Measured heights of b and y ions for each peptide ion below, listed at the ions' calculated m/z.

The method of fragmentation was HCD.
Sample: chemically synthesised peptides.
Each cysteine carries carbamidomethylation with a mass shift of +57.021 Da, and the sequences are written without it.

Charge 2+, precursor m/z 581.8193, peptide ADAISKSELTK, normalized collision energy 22
  147.113: 116 (y1)
  187.071: 45 (b2)
  248.160: 74 (y2)
  258.108: 276 (b3)
  361.245: 52 (y3)
  371.193: 132 (b4)
  453.269: 116 (y8 2+)
  458.225: 25 (b5)
  488.787: 999 (y9 2+)
  508.767: 26 (b10 2+)
  546.301: 91 (y10 2+)
  577.319: 141 (y5)
  705.414: 94 (y6)
  792.446: 558 (y7)
  802.394: 67 (b8)
  905.530: 78 (y8)
  915.478: 50 (b9)
  1016.526: 82 (b10)

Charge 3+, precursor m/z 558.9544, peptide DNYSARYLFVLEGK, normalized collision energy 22
  147.113: 55 (y1)
  204.134: 70 (y2)
  223.634: 10 (y4 2+)
  230.077: 363 (b2)
  273.168: 40 (y5 2+)
  333.177: 39 (y3)
  346.703: 63 (y6 2+)
  354.159: 20 (b6 2+)
  393.140: 75 (b3)
  403.245: 12 (y7 2+)
  435.691: 32 (b7 2+)
  446.261: 186 (y4)
  480.173: 19 (b4)
  492.233: 74 (b8 2+)
  545.329: 262 (y5)
  562.827: 42 (y9 2+)
  565.767: 45 (b9 2+)
  598.345: 256 (y10 2+)
  615.301: 30 (b10 2+)
  641.861: 847 (y11 2+)
  692.398: 469 (y6)
  723.393: 999 (y12 2+)
  780.414: 33 (y13 2+)
  805.482: 34 (y7)
  870.374: 69 (b7)
  983.458: 41 (b8)
  1130.526: 33 (b9)

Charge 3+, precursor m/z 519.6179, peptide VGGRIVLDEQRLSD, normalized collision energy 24
  134.045: 287 (y1)
  157.097: 44 (b2)
  221.077: 132 (y2)
  291.690: 49 (b6 2+)
  348.232: 63 (b7 2+)
  405.745: 74 (b8 2+)
  483.304: 56 (b5)
  490.262: 71 (y4)
  582.372: 160 (b6)
  612.346: 120 (b11 2+)
  618.321: 161 (y5)
  668.888: 170 (b12 2+)
  695.456: 68 (b7)
  700.878: 212 (y12 2+)
  712.404: 392 (b13 2+)
  729.389: 999 (y13 2+)
  810.483: 53 (b8)
  862.390: 222 (y7)
  975.474: 50 (y8)

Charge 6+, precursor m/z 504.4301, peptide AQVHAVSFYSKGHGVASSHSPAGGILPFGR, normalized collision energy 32
  175.119: 75 (y1)
  200.103: 100 (b2)
  232.140: 67 (y2)
  238.634: 332 (y4 2+)
  295.176: 17 (y5 2+)
  299.171: 24 (b3)
  347.188: 13 (b7 2+)
  379.209: 285 (y3)
  436.230: 48 (b4)
  471.574: 10 (b13 3+)
  476.262: 999 (y4)
  507.267: 59 (b5)
  537.286: 10 (y17 3+)
  547.283: 9 (b16 3+)
  576.294: 13 (b17 3+)
  589.346: 29 (y5)
  606.336: 44 (b6)
  638.328: 11 (b12 2+)
  650.990: 43 (b19 3+)
  680.001: 198 (b20 3+)
  693.368: 47 (b7)
  706.857: 19 (b13 2+)
  712.352: 29 (b21 3+)
  727.381: 20 (y15 2+)
  735.368: 22 (b14 2+)
  736.031: 32 (b22 3+)
  755.038: 48 (b23 3+)
  774.045: 270 (b24 3+)
  784.902: 21 (b15 2+)
  907.453: 31 (b18 2+)
  908.465: 22 (y27 3+)
  975.982: 17 (b19 2+)
  1003.500: 14 (b9)
  1019.498: 55 (b20 2+)

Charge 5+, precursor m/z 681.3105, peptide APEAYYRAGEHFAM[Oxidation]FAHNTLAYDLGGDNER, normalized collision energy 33
  169.097: 121 (b2)
  175.119: 116 (y1)
  267.119: 13 (y4 2+)
  295.630: 23 (y5 2+)
  298.140: 68 (b3)
  304.162: 36 (y2)
  324.141: 51 (y6 2+)
  369.177: 39 (b4)
  380.683: 50 (y7 2+)
  418.204: 184 (y3)
  532.240: 14 (b5)
  533.231: 104 (y4)
  590.253: 311 (y5)
  623.286: 73 (b11 2+)
  647.274: 999 (y6)
  655.962: 24 (b17 3+)
  693.976: 102 (b18 3+)
  696.820: 48 (b12 2+)
  727.658: 281 (b19 3+)
  732.339: 42 (b13 2+)
  760.358: 145 (y7)
  765.353: 94 (b20 3+)
  765.680: 105 (y20 3+)
  789.032: 122 (b21 3+)
  875.385: 53 (y8)
  881.729: 74 (b23 3+)
  1108.506: 23 (b10)
  1109.486: 22 (y10)
  1183.045: 24 (b21 2+)